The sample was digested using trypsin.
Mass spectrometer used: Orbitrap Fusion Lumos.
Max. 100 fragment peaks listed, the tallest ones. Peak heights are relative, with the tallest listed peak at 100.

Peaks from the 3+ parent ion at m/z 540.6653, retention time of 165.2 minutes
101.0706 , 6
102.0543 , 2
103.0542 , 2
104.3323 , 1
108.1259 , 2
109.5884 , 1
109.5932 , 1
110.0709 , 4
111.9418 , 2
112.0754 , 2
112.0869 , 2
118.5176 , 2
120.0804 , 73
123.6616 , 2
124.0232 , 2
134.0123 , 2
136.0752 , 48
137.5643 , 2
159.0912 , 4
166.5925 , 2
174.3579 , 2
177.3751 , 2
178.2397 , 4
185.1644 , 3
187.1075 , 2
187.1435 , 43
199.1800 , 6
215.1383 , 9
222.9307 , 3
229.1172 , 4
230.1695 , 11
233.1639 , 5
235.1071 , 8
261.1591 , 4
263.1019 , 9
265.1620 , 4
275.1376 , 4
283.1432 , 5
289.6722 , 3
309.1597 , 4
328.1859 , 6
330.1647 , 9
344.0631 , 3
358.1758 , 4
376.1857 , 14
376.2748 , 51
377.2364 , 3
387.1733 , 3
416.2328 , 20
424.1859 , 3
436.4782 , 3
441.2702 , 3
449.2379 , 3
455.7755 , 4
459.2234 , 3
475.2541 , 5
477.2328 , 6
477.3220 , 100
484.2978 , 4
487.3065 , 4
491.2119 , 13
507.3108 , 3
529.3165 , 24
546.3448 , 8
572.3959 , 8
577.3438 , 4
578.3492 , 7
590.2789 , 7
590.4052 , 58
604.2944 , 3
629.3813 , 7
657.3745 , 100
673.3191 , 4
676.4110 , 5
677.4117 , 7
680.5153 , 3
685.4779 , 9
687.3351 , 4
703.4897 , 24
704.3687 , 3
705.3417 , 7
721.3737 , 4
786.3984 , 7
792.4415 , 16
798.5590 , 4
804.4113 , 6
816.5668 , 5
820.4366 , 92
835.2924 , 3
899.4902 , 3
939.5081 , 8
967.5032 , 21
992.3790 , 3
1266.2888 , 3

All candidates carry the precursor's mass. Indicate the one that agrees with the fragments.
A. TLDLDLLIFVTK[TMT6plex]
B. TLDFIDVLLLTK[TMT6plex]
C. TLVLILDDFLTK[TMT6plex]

TLDFIDVLLLTK[TMT6plex], listed as B. How many b and y ions match? 4 for A, 10 for B and 4 for C.

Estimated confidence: secure
Assigned peaks:
* 376.27 = y1
* 477.32 = y2
* 590.41 = y3
* 703.49 = y4
* 816.57 = y5
* 215.14 = b2
* 330.16 = b3
* 477.23 = b4
* 705.34 = b6
* 804.41 = b7
* 572.40 = y3-18
* 685.48 = y4-18
* 798.56 = y5-18
* 459.22 = b4-18
* 687.34 = b6-18
* 786.40 = b7-18
* 899.49 = b8-18
* 187.14 = a2
* 449.24 = a4
* 229.12 = internal LD
* 233.16 = internal FI-28
* 235.11 = internal DF-28
* 261.16 = internal FI
* 263.10 = internal DF
* 328.19 = internal IDV
* 376.19 = internal LDF
* 441.27 = internal IDVL
* 475.25 = internal FIDV
* 491.21 = internal DFID
* 120.08 = Imm-F
* 230.17 = cleaved tag